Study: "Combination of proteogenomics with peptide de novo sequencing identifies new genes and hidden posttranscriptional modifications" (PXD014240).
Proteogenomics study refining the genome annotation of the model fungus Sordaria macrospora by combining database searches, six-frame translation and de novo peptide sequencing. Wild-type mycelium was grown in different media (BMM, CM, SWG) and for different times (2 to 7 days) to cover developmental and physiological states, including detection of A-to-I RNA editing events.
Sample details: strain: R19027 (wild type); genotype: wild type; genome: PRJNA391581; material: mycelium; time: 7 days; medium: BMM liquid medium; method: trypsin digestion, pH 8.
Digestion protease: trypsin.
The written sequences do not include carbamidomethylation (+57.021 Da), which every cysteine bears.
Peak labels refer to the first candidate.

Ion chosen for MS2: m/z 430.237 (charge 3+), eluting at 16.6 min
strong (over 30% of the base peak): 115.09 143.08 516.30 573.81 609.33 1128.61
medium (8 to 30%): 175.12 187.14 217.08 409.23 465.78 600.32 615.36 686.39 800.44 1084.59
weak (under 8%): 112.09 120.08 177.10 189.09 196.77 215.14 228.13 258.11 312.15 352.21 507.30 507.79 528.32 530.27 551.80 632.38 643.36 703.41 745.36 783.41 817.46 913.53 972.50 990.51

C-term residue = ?
Residue: arginine (R).

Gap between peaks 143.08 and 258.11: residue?
Subtraction gives 115.03, which matches the residue mass of aspartate (D) (115.03).

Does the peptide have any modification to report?
Modifications to report: none.

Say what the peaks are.
112.09	imm. R-NH3
115.09	a(2)+
143.08	b(2)+
175.12	y(1)+
187.14	internal TL-CO
189.09	internal ST
215.14	internal TL
217.08	internal DT
228.13	internal LN
258.11	b(3)+
352.21	y(6)++
409.23	y(7)++
465.78	y(8)++
507.30	y(9)-H2O++
507.79	y(9)-NH3++
516.30	y(9)++
528.32	y(4)-NH3+
573.81	y(10)++
600.32	y(11)-H2O++
609.33	y(11)++
615.36	y(5)-NH3+
632.38	y(5)+
686.39	y(6)-NH3+
703.41	y(6)+
800.44	y(7)-NH3+
817.46	y(7)+
913.53	y(8)-NH3+
1128.61	y(10)-H2O+

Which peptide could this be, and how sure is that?
AADTLNASTLRR - near certain

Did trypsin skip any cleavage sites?
It contains 1, located after R11.

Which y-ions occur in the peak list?
y1, y5, y6, y7, y8, y9, y10 and y11.

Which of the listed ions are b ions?
b2 and b3.

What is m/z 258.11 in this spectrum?
m/z 258.11 is labelled b(3)+, which refers to the first 3 residues (AAD), charge 1+.